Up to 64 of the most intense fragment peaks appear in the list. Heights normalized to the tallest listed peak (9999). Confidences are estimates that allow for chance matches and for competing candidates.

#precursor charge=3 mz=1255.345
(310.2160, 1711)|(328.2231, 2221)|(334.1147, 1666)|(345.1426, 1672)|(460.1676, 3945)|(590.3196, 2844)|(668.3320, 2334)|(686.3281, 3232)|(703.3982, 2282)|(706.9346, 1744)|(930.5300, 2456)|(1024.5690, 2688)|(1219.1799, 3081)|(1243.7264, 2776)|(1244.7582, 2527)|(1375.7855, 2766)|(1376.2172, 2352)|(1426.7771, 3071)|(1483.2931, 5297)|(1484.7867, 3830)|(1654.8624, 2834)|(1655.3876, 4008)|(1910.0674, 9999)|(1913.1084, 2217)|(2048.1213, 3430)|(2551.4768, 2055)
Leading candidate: IITENDINTSNIYILHPLNDNISLLNILSQEVK
Est. probability: 90%
Cleavages seen: 8 of 32 | Precursor neutral mass: 3763.013 Da
Fragment matches: 590.32 = y5; 703.40 = y6; 930.53 = y8; 1243.73 = y11; 1910.07 = y17; 1483.29 = y26(2+); 328.22 = b3; 686.33 = b6; 310.22 = b3-H2O; 668.33 = b6-H2O; 345.14 = internal TEN; 460.17 = internal TEND

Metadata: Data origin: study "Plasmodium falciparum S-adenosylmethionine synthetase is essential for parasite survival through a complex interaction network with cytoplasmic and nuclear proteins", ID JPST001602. Conditions of this sample: organism: Plasmodium falciparum; strain: NF54; extract: streptavidin pull-down of biotinylated proteins; method: nanoLC-MS/MS Orbitrap Exploris 480 DDA positive mode. Enzyme used for proteolysis: trypsin. Fragmentation technique: HCD.